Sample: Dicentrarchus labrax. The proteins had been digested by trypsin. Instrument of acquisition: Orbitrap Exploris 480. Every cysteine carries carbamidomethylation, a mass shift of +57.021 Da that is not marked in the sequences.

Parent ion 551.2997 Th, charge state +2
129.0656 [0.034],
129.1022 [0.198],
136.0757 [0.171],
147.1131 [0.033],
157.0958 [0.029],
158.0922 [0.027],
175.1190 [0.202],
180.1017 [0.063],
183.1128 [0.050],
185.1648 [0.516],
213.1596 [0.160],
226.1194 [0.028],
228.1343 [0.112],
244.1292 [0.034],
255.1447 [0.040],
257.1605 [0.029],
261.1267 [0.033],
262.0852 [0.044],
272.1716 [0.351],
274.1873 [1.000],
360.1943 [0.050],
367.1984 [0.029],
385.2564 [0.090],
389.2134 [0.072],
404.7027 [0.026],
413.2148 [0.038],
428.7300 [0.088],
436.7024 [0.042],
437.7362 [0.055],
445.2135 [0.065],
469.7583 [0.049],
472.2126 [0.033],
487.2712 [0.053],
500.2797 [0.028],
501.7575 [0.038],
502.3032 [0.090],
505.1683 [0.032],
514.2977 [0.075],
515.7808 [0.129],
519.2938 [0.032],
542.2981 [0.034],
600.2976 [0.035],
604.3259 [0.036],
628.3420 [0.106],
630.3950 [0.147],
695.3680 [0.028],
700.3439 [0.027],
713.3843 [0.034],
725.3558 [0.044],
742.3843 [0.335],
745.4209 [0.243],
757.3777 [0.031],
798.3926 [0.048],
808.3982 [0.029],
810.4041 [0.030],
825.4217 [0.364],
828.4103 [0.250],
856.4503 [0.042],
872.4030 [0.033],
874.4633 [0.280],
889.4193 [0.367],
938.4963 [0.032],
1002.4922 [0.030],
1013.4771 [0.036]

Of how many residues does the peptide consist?
Number of residues: 10.

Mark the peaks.
129.07 → b2
129.10 → internal-GV-CO
157.10 → internal-GV
158.09 → y1-NH3
175.12 → y1
228.13 → b3
244.13 → internal-DK
257.16 → y2-NH3
274.19 → y2
389.21 → y3
428.73 → y7-H2O^2
437.74 → y7^2
487.27 → y8^2
502.30 → y4
515.78 → y9^2
542.30 → p-H2O^2
600.30 → b6
630.40 → y5
695.37 → b7-H2O
713.38 → b7
745.42 → y6
810.40 → b8-H2O
828.41 → b8
856.45 → y7-H2O
874.46 → y7

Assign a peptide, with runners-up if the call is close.
AGVEDKIDVR
Certainty: secure

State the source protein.
Catechol-O-methyltransferase domain containing 1 (comtd1, A0A8C4GUG2), residues 133 to 142.